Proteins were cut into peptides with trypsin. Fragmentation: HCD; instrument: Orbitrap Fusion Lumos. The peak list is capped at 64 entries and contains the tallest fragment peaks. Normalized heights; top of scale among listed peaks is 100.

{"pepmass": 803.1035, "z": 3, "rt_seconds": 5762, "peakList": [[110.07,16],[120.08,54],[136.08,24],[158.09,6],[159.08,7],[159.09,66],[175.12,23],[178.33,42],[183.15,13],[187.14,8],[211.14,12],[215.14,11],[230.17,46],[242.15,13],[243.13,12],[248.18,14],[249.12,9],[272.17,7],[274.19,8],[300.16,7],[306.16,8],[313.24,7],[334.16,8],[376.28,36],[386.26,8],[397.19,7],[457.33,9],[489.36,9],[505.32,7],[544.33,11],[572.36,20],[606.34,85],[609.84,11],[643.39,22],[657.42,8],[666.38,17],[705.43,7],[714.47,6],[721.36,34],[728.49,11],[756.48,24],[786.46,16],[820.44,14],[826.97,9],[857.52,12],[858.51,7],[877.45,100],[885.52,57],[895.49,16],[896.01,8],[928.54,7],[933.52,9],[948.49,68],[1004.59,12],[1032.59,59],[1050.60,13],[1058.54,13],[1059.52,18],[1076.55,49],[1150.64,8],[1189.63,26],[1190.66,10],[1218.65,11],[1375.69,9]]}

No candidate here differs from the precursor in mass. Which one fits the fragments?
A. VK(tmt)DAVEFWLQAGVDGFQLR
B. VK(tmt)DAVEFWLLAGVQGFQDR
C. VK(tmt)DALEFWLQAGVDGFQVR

C: VK(tmt)DALEFWLQAGVDGFQVR. Matches among the b and y ions: 4 for A, 4 for B and 17 for C.

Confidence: 0.99
Interpreted peaks: 120.08 -> Imm-F, 158.09 -> y1-NH3, 159.09 -> Imm-W, 175.12 -> y1, 215.14 -> internal-LE-CO, 230.17 -> cleaved tag, 242.15 -> internal-LQ, 243.13 -> internal-LE, 274.19 -> y2, 306.16 -> internal-FW-CO, 334.16 -> internal-FW, 457.33 -> b2, 544.33 -> internal-K(tmt)DA, 572.36 -> b3, 606.34 -> y5, 609.84 -> b8^2, 643.39 -> b4, 666.38 -> b9^2, 721.36 -> y6, 756.48 -> b5, 820.44 -> y7, 877.45 -> y8, 885.52 -> b6, 948.49 -> y9, 1004.59 -> a7, 1032.59 -> b7, 1058.54 -> y10-H2O, 1059.52 -> y10-NH3, 1076.55 -> y10, 1189.63 -> y11